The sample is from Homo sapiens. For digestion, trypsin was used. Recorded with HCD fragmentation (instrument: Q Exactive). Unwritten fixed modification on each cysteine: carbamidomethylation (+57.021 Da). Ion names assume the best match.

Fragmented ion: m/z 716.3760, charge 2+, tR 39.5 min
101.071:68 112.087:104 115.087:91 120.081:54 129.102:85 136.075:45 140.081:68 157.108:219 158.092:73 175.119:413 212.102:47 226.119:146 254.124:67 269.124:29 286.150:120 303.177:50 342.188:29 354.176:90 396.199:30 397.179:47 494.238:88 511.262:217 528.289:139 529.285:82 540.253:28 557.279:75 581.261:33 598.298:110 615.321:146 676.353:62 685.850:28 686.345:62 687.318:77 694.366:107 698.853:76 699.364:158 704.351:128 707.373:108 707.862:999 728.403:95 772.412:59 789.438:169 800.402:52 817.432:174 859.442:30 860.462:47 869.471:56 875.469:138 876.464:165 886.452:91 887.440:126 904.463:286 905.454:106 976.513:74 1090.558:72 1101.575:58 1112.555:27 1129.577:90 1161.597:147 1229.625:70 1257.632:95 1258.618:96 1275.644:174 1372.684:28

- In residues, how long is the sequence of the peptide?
  Number of residues: 12.

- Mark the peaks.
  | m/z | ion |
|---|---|
| 175.119 | y1 |
| 303.177 | y2 |
| 528.289 | y4 |
| 615.321 | y5 |
| 728.403 | y6 |
| 875.469 | y7 |
| 976.513 | y8 |
| 1090.558 | y9 |
| 1161.597 | y10 |
| 1275.644 | y11 |
| 342.188 | b3 |
| 557.279 | b5 |
| 704.351 | b6 |
| 817.432 | b7 |
| 904.463 | b8 |
| 1129.577 | b10 |
| 1257.632 | b11 |
| 157.108 | y1-H2O |
| 158.092 | y1-NH3 |
| 286.150 | y2-NH3 |
| 511.262 | y4-NH3 |
| 598.298 | y5-NH3 |
| 1258.618 | y11-NH3 |
| 254.124 | b2-NH3 |
| 540.253 | b5-NH3 |
| 686.345 | b6-H2O |
| 687.318 | b6-NH3 |
| 800.402 | b7-NH3 |
| 886.452 | b8-H2O |
| 887.440 | b8-NH3 |
| 1112.555 | b10-NH3 |
| 529.285 | a5 |
| 676.353 | a6 |
| 789.438 | a7 |
| 876.464 | a8 |
| 1101.575 | a10 |
| 707.373 | precursor-H2O++ |
| 707.862 | precursor-NH3++ |
| 226.119 | int PQ |
| 354.176 | int PQQ |
| 101.071 | Imm-Q |
| 112.087 | Imm-R-NH3 |
| 120.081 | Imm-F |

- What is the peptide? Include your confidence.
  RNANTFISPQQR [firm]

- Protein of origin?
  Matrix Gla protein (MGP, P08493), residues 38 to 49.

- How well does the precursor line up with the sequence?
  The calculated value is m/z 716.3762, and the resulting error is -0.3 ppm.

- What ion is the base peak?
  Ion: precursor-NH3++. m/z: 707.862. Corresponds to the whole peptide after loss of ammonia.